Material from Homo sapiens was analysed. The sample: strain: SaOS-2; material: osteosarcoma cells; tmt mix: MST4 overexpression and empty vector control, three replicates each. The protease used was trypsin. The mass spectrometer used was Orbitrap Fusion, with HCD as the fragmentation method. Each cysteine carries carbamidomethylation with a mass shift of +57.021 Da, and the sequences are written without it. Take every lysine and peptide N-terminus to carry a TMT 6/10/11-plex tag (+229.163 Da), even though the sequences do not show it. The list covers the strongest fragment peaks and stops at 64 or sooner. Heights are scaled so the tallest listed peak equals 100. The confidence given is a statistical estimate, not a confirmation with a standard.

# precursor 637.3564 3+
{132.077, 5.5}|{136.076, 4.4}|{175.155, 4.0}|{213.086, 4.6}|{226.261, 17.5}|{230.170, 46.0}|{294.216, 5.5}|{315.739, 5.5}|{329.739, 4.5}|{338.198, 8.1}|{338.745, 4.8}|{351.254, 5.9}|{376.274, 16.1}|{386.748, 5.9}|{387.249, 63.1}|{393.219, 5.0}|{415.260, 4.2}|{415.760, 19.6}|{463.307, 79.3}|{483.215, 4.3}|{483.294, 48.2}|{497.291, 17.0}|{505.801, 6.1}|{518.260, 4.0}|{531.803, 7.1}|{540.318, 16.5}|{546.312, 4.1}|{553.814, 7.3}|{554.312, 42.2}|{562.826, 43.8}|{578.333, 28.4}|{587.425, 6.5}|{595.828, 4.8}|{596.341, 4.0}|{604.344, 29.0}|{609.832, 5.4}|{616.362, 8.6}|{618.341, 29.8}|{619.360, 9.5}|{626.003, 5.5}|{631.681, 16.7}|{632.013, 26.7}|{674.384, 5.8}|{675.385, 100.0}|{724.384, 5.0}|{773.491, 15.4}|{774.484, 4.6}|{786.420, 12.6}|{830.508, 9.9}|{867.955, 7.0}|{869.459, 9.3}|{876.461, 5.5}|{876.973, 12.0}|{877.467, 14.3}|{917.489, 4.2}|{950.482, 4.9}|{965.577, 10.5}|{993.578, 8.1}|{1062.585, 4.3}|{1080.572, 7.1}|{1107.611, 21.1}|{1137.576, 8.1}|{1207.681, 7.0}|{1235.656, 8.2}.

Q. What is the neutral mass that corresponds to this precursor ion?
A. 1909.047 Da, i.e. (m/z − 1.00728) × 3.

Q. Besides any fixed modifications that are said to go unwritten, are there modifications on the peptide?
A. The answer is no.

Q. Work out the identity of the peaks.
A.
y(4)	675.385
y(2)	463.307
b(3)++	387.249
whole tag	230.170
b(6)++	554.312
b(7)++	618.341
y(3)	578.333
p-NH3+++ isotope	632.013
b(6)	1107.611
b(4)++	415.760
b(5)++	497.291
p-NH3+++	631.681
y(1)	376.274
b(3)	773.491
y(5)-NH3	786.420
a(5)	965.577
b(4)	830.508
y(8)	1137.576
y(4)++	338.198
b(5)	993.578
b(1)	587.425
b(1)++	294.216
b(7)-NH3++	609.832
y(5)-H2O++	393.219
b(9)++	724.384
internal-PD	213.086
b(2)++	329.739
Y immonium	136.076
y(6)	917.489

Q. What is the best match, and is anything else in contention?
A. KADGYNQPDSK
Certainty: very high, 99%

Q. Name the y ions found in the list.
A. y1, y2, y3, y4, y6 and y8.